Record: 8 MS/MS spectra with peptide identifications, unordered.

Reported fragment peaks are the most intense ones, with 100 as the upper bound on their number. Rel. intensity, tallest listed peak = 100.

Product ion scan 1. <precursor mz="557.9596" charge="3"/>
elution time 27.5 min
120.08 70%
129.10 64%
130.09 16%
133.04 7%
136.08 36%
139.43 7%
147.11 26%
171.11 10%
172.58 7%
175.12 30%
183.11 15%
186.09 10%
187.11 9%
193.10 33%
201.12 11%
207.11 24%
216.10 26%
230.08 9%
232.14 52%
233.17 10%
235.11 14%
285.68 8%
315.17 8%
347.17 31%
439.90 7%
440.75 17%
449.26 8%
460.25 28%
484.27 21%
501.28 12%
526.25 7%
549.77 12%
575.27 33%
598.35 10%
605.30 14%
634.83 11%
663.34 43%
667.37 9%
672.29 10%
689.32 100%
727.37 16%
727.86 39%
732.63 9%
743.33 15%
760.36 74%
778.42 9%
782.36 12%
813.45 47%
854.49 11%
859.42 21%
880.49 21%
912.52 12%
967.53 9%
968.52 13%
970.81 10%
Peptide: LKEQVSQVANDIDGR 98%
Modifications: none
Elemental formula: C69H118N22O26
Error: -1.1 ppm
Order not fixed by the main ion series: L1-V5, S6-Q7
Annotated peaks: 175.12 is y1, 232.14 is y2, 347.17 is y3, 460.25 is y4, 575.27 is y5, 689.32 is y6, 760.36 is y7, 859.42 is y8, 598.35 is b5, 813.45 is b7, 912.52 is b8, 672.29 is y6-17, 743.33 is y7-17, 667.37 is b6-18, 315.17 is int QVS

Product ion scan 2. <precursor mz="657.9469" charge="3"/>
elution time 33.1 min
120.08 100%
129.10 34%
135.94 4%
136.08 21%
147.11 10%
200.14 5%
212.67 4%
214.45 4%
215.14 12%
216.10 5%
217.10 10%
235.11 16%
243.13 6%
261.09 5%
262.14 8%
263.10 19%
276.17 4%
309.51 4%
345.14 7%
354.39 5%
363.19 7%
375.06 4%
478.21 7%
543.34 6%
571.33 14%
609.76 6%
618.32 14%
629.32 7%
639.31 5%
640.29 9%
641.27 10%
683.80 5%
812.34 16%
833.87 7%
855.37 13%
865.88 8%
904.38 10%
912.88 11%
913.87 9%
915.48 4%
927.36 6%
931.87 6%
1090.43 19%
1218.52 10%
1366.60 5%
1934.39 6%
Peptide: FDTNEFKYDGNYDTDK 99%
Modifications: none
Elemental formula: C87H118N20O33
Error: +0.9 ppm
Order not fixed by the main ion series: T3-F6, G10-N11
Annotated peaks: 147.11 is y1, 262.14 is y2, 363.19 is y3, 478.21 is y4, 641.27 is y5, 812.34 is y7, 927.36 is y8, 1090.43 is y9, 1218.52 is y10, 609.76 is y10^2, 855.37 is y14^2, 912.88 is y15^2, 263.10 is b2, 129.10 is y1-18, 235.11 is a2, 216.10 is int TN, 276.17 is int FK, 345.14 is int TNE, 120.08 is imm(F), 136.08 is imm(Y)

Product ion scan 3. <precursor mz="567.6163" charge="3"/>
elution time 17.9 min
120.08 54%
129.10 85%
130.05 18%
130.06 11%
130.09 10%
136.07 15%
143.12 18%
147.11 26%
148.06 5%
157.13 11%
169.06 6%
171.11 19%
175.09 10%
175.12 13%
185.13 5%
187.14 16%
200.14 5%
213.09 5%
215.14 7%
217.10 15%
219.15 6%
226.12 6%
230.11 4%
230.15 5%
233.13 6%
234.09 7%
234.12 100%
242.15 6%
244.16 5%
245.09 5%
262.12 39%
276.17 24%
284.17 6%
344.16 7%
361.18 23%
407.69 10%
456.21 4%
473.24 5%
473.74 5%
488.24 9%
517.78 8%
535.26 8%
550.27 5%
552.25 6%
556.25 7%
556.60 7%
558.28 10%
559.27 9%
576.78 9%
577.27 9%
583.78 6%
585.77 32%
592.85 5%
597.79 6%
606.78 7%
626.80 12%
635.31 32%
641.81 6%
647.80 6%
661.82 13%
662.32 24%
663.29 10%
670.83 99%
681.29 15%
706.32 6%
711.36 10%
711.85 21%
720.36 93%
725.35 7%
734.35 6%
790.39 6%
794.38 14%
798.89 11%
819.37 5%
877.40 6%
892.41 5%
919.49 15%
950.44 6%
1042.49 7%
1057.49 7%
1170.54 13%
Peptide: NFVAVTEQERENHK 99%
Modifications: none
Elemental formula: C72H113N23O25
Error: -0.4 ppm
Order not fixed by the main ion series: N1-F2, E7-N12
Annotated peaks: 147.11 is y1, 284.17 is y2, 535.26 is y8^2, 1170.54 is y9, 585.77 is y9^2, 635.31 is y10^2, 670.83 is y11^2, 720.36 is y12^2, 262.12 is b2, 361.18 is b3, 129.10 is y1-18, 130.09 is y1-17, 577.27 is y9-17^2, 626.80 is y10-17^2, 661.82 is y11-18^2, 662.32 is y11-17^2, 711.36 is y12-18^2, 711.85 is y12-17^2, 245.09 is b2-17, 344.16 is b3-17, 234.12 is a2, 143.12 is int VA-28, 171.11 is int VA, 120.08 is imm(F)

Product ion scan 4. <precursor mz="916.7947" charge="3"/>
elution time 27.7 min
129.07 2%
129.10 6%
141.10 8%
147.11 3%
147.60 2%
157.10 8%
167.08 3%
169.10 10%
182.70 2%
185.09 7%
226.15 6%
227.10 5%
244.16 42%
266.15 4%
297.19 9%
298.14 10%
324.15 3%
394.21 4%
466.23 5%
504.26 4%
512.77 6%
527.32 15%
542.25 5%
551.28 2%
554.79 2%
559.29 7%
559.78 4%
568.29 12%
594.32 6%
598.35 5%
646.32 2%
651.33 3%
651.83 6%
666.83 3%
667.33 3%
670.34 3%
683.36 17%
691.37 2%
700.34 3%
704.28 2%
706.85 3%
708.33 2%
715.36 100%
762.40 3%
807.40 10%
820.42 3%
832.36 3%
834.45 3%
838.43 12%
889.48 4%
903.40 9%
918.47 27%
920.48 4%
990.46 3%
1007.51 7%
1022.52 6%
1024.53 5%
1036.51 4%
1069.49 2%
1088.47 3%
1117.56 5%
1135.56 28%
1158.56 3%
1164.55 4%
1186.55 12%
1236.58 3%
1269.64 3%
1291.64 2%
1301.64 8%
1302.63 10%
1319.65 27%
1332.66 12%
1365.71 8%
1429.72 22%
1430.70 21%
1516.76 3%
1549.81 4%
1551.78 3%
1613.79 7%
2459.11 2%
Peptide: APEPAKPAASSQPSPPAQM(ox)YQAPSVPK 99%
Modifications: oxidation on M19
Elemental formula: C121H190N32O39S
Error: +1.2 ppm
Order not fixed by the main ion series: A1-P2, P4-A5, A9-S10, P16-A17, Y20-Q21, P23-V25
Annotated peaks: 147.11 is y1, 244.16 is y2, 527.32 is y5, 598.35 is y6, 889.48 is y8, 1036.51 is y9, 1164.55 is y10, 1332.66 is y12, 666.83 is y12^2, 1429.72 is y13, 715.36 is y13^2, 1516.76 is y14, 1613.79 is y15, 807.40 is y15^2, 169.10 is b2, 298.14 is b3, 466.23 is b5, 594.32 is b6, 691.37 is b7, 762.40 is b8, 920.48 is b10, 1007.51 is b11, 504.26 is b11^2, 1135.56 is b12, 568.29 is b12^2, 1319.65 is b14, 1301.64 is b26^2, 129.10 is y1-18, 226.15 is y2-18, 1365.71 is y13-64, 683.36 is y13-64^2, 706.85 is y13-17^2, 990.46 is b11-17, 1117.56 is b12-18, 559.29 is b12-18^2, 559.78 is b12-17^2, 1302.63 is b14-17, 651.33 is b14-18^2, 651.83 is b14-17^2, 700.34 is b15-17^2, 141.10 is a2, 157.10 is int PS-28, 167.08 is int PS-18, 185.09 is int PS, 227.10 is int PE, 266.15 is int PPA, 297.19 is int PAK, 324.15 is int PEP, 542.25 is int PAASSQ, 667.33 is y12^2 13C

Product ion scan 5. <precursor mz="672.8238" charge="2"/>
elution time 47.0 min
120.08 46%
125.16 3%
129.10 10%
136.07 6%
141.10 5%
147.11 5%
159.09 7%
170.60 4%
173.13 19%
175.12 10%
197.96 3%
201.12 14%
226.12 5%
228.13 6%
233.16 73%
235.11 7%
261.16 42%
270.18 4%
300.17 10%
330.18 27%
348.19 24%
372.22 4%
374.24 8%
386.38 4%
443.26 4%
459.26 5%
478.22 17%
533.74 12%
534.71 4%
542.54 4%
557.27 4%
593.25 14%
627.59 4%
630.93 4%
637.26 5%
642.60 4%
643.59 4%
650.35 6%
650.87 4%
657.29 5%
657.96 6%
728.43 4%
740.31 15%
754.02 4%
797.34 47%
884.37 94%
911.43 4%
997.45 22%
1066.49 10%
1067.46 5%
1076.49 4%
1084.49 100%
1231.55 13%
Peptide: LFSLSGFDSSER 99%
Modifications: none
Elemental formula: C59H89N15O21
Error: -2.0 ppm
Order not fixed by the main ion series: S9-E11
Annotated peaks: 175.12 is y1, 478.22 is y4, 593.25 is y5, 740.31 is y6, 797.34 is y7, 884.37 is y8, 997.45 is y9, 1084.49 is y10, 1231.55 is y11, 261.16 is b2, 348.19 is b3, 1067.46 is y10-17, 533.74 is y10-18^2, 330.18 is b3-18, 443.26 is b4-18, 233.16 is a2, 173.13 is int SL-28, 201.12 is int SL, 235.11 is int FS, 120.08 is imm(F)

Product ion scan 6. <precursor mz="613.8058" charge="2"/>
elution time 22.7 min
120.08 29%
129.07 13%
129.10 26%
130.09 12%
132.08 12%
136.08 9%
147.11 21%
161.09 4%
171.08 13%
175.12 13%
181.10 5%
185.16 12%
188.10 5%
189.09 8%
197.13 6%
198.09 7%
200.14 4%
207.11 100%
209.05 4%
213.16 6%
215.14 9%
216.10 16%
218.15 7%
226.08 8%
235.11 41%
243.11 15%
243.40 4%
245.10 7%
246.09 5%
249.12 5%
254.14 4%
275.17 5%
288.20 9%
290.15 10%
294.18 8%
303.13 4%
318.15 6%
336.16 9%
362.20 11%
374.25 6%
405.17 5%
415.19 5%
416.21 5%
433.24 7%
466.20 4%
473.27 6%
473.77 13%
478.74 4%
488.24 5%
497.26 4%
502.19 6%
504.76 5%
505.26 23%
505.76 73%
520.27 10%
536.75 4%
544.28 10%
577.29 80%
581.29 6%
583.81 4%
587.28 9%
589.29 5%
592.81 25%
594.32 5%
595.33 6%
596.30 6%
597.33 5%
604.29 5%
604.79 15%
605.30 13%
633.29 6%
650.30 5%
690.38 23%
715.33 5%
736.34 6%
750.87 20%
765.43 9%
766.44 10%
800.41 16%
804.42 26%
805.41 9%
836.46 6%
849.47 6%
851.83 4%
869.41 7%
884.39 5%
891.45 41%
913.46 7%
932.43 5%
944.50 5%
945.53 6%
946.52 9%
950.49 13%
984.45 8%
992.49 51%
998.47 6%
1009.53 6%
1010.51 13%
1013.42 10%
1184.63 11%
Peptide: SFTSNLGSAGSAK 99%
Modifications: none
Elemental formula: C51H83N15O20
Error: +2.6 ppm
Order not fixed by the main ion series: S1-F2, G10-S11
Annotated peaks: 147.11 is y1, 218.15 is y2, 362.20 is y4, 433.24 is y5, 520.27 is y6, 577.29 is y7, 690.38 is y8, 804.42 is y9, 891.45 is y10, 992.49 is y11, 235.11 is b2, 336.16 is b3, 650.30 is b6, 129.10 is y1-18, 130.09 is y1-17, 200.14 is y2-18, 416.21 is y5-17, 488.24 is y11-17^2, 318.15 is b3-18, 405.17 is b4-18, 633.29 is b6-17, 207.11 is a2, 604.79 is p-18^2, 129.07 is int AG, 161.09 is int TS-28, 171.08 is int TS-18, 189.09 is int TS, 198.09 is int GSA-18, 216.10 is int GSA, 249.12 is int FT, 120.08 is imm(F)

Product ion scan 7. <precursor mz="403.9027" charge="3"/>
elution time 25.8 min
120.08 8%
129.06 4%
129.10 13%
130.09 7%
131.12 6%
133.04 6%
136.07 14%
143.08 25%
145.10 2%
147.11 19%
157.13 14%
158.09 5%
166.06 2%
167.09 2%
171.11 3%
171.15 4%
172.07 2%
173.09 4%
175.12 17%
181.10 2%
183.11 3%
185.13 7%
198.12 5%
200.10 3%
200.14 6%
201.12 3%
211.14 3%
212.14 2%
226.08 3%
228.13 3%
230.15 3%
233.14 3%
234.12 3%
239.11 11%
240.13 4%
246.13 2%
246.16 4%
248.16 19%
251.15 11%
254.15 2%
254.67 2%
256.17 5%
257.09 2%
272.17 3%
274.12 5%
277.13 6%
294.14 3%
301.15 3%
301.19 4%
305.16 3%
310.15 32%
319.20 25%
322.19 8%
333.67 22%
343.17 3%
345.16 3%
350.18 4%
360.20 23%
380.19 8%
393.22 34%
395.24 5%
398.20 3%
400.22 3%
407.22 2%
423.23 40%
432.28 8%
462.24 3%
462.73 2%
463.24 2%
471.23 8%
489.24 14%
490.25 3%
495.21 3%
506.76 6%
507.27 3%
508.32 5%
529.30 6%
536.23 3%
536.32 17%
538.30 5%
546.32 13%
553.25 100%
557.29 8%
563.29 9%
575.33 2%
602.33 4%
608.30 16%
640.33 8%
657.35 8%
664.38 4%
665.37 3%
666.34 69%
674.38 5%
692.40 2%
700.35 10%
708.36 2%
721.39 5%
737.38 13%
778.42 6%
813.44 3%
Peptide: THALLQNIATK 99%
Modifications: none
Elemental formula: C53H92N16O16
Error: -1.2 ppm
Order not fixed by the main ion series: T1-H2
Annotated peaks: 147.11 is y1, 248.16 is y2, 319.20 is y3, 432.28 is y4, 546.32 is y5, 674.38 is y6, 239.11 is b2, 310.15 is b3, 423.23 is b4, 536.32 is b5, 664.38 is b6, 778.42 is b7, 129.10 is y1-18, 130.09 is y1-17, 230.15 is y2-18, 301.19 is y3-18, 529.30 is y5-17, 657.35 is y6-17, 395.24 is a4, 508.32 is a5, 322.19 is int HAL

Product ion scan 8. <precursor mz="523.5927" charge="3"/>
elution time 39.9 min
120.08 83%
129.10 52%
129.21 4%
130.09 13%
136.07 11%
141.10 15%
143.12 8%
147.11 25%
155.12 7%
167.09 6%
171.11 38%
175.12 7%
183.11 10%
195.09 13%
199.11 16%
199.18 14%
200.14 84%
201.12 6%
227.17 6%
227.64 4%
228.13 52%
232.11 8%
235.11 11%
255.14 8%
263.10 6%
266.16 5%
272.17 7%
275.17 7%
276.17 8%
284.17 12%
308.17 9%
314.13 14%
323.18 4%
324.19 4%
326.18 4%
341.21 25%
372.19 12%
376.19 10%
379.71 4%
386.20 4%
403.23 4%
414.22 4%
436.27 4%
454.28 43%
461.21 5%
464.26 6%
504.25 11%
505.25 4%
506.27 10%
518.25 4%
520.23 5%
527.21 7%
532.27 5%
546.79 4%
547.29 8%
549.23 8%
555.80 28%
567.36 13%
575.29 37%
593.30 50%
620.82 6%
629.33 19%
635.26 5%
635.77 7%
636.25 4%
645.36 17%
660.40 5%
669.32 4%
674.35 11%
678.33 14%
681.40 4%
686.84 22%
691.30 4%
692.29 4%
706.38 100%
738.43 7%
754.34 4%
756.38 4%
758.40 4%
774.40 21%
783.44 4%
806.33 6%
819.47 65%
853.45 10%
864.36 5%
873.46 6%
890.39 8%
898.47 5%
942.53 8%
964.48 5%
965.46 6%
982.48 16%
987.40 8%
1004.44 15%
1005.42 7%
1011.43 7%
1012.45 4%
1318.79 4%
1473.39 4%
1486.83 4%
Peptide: M(ox)ASTAAFVELEQGAK 99%
Modifications: oxidation on M1
Elemental formula: C67H109N17O24S
Error: +0.7 ppm
Order not fixed by the main ion series: M1-A6, G13-A14
Annotated peaks: 147.11 is y1, 275.17 is y3, 403.23 is y4, 532.27 is y5, 645.36 is y6, 323.18 is y6^2, 774.40 is y7, 873.46 is y8, 549.23 is b6, 129.10 is y1-18, 130.09 is y1-17, 200.14 is y2-18, 201.12 is y2-17, 386.20 is y4-17, 756.38 is y7-18, 120.08 is imm(F)

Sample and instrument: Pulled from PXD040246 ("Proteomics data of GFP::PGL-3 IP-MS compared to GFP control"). Sample source (organism): Caenorhabditis elegans. Experimental condition: material: embryos; treatment: heat stress (26 °C); extract: GFP-Trap immunoprecipitation. Enzyme: trypsin. Precursors were fragmented using HCD; instrument: Orbitrap Exploris 480.